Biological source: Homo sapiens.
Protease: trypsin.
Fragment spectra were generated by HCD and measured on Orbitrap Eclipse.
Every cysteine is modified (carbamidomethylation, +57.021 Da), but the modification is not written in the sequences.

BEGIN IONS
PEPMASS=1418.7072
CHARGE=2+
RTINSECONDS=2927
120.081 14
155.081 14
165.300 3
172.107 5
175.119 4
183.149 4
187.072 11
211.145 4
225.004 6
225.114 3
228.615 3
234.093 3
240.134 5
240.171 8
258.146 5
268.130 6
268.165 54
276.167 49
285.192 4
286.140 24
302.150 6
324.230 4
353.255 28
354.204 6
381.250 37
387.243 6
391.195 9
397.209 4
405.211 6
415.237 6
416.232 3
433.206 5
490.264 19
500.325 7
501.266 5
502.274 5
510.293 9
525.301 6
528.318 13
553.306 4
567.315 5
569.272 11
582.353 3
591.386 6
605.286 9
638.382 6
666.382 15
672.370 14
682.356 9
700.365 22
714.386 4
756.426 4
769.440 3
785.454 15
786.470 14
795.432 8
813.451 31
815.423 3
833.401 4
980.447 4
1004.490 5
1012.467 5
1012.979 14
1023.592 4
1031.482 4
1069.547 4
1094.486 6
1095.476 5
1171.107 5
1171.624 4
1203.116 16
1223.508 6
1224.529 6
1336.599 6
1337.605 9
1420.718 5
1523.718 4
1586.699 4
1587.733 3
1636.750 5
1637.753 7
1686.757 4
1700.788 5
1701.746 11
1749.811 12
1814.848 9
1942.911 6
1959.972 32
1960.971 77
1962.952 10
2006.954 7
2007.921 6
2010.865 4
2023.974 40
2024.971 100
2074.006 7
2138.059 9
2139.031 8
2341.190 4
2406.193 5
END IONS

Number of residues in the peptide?
Length: 25 residues.

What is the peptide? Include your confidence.
EGVFPGLIPILNSYLENM[Oxidation]EVDVDTR (0.99)

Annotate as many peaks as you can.
120.08: imm F, 175.12: y1, 187.07: b2, 258.15: a3, 268.13: b3-H2O, 268.17: int PGL, 276.17: y2, 286.14: b3, 302.15: int FPG, 324.23: int LIP, 381.25: int PGLI, 391.20: y3, 405.21: a4, 415.24: int FPGL, 433.21: b4, 490.26: y4, 525.30: int PILNS, 569.27: b6-H2O, 591.39: int PGLIPI, 605.29: y5, 672.37: a7, 682.36: b7-H2O, 700.37: b7, 785.45: a8, 795.43: b8-H2O, 813.45: b8, 833.40: y7, 980.45: y8, 1012.47: y17²⁺, 1023.59: b10, 1094.49: y9, 1223.51: y10, 1336.60: y11, 1337.61: y11 M+1, 1586.70: y13, 1636.75: y14-CH4SO, 1637.75: y14-CH4SO M+1, 1959.97: y17-CH4SO, 2006.95: y17-NH3, 2023.97: y17

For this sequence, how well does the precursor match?
With a calculated m/z of 1418.7073, the error comes to -0.1 ppm.

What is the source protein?
Glutamate--cysteine ligase catalytic subunit (GCLC, P48506), residues 528 to 552.